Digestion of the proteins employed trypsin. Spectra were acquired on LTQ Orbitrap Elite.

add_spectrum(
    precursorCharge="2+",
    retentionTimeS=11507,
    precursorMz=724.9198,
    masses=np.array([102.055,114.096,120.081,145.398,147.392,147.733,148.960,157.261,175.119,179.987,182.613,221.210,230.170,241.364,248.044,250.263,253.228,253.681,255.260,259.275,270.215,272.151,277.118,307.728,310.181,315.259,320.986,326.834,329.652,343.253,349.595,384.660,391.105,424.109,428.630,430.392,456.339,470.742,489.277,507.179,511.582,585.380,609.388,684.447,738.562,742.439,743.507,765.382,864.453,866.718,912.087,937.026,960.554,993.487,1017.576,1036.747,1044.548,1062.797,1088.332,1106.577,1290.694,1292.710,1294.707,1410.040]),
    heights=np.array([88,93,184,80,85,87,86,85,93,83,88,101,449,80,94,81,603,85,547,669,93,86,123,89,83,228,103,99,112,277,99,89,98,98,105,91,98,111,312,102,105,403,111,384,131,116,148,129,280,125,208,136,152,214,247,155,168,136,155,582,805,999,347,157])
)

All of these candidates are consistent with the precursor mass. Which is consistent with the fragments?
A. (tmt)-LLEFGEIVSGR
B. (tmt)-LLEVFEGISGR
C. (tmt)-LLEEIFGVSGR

(tmt)-LLEVFEGISGR, option B. b and y ions with a match: 7 for A, 12 for B and 7 for C.

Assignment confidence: 99%
Assignments: 175.119: y1 +R | 489.277: y5 | 765.382: y7 +FE | 864.453: y8 +V | 993.487: y9 +E | 1106.577: y10 +L | 343.253: b1 +(tmt)-L | 456.339: b2 +L | 585.380: b3 +E | 684.447: b4 +V | 960.554: b6 +FE | 1017.576: b7 +G | 315.259: a1 | 102.055: Imm-E | 120.081: Imm-F | 230.170: tag ion